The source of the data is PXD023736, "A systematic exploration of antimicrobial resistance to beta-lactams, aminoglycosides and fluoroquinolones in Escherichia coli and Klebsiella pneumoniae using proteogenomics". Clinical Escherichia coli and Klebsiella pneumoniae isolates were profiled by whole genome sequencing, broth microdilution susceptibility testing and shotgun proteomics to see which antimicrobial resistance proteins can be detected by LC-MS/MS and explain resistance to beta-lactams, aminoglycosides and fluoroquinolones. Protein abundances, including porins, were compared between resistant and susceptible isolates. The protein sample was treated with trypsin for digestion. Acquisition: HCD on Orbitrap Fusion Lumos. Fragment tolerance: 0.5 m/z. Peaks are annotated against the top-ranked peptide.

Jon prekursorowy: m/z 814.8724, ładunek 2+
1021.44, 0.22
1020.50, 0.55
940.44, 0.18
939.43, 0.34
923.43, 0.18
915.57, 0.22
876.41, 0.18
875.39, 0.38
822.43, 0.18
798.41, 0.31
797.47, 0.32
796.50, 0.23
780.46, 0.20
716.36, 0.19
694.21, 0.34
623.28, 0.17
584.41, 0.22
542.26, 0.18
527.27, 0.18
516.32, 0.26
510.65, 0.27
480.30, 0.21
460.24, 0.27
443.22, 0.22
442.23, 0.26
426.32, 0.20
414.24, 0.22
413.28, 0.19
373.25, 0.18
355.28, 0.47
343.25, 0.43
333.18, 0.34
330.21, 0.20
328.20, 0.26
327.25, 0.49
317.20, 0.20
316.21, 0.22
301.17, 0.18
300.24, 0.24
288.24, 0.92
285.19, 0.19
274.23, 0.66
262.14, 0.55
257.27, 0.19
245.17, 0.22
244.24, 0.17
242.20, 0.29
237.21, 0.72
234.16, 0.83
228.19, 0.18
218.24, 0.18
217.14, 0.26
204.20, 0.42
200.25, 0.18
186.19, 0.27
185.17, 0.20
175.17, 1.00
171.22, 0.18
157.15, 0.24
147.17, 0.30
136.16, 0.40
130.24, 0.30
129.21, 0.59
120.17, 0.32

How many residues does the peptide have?
15 residues long.

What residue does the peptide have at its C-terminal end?
K (lysine).

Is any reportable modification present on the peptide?
Yes. Present: oxidation on M10.

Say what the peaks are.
[(147.17, "y1+ +K"), (204.20, "y2+ +G"), (317.20, "y3+ +I"), (480.30, "y4+ +Y"), (939.43, "y8+"), (262.14, "b2+ +NF"), (333.18, "b3+ +A"), (129.21, "y1-H2O+"), (186.19, "y2-H2O+"), (300.24, "y3-NH3+"), (245.17, "b2-NH3+"), (316.21, "b3-NH3+"), (373.25, "b4-NH3+"), (234.16, "a2+"), (120.17, "imm. F"), (136.16, "imm. Y"), (940.44, "y8+ isotope")]

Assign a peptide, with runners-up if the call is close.
1. NFAGGDQPSM(ox)QYIGK 99%